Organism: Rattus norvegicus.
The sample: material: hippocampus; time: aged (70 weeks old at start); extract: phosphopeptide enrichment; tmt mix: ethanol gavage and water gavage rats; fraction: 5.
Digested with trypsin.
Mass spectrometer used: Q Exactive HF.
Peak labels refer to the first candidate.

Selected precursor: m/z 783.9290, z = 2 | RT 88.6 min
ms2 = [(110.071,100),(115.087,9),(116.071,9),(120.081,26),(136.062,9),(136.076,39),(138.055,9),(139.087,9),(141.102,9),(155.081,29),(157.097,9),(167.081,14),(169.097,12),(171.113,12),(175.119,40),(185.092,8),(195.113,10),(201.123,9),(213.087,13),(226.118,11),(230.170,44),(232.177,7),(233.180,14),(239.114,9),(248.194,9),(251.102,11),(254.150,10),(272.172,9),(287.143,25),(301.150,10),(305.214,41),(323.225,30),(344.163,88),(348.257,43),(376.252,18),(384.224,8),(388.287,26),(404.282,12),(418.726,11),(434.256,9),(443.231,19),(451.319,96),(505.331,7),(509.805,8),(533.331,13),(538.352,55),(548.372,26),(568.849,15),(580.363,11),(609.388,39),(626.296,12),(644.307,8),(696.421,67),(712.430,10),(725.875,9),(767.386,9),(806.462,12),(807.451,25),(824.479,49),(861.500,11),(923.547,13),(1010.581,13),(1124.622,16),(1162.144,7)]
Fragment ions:
451.32,y1 +K[TMTpro]
538.35,y2 +S
609.39,y3 +A
696.42,y4 +S
824.48,y5 +Q
923.55,y6 +V
1010.58,y7 +S
1124.62,y8 +N
287.14,b2 +[Acetyl]-MI
344.16,b3 +G
443.23,b4 +V
644.31,b6 +NS
806.46,y5-H2O
807.45,y5-NH3
626.30,b6-H2O
301.15,int VNS
384.22,int IGVN
305.21,intact tag
Sequence: [Acetyl]-MIGVNSVQSASK[TMTpro] (confidence 99%)
Elemental formula: C60[13C]7H116N16[15N]2O22S | Explained intensity: 43% | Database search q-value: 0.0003 | Taxon: Rattus norvegicus | Order not fixed by the main ion series: M1-I2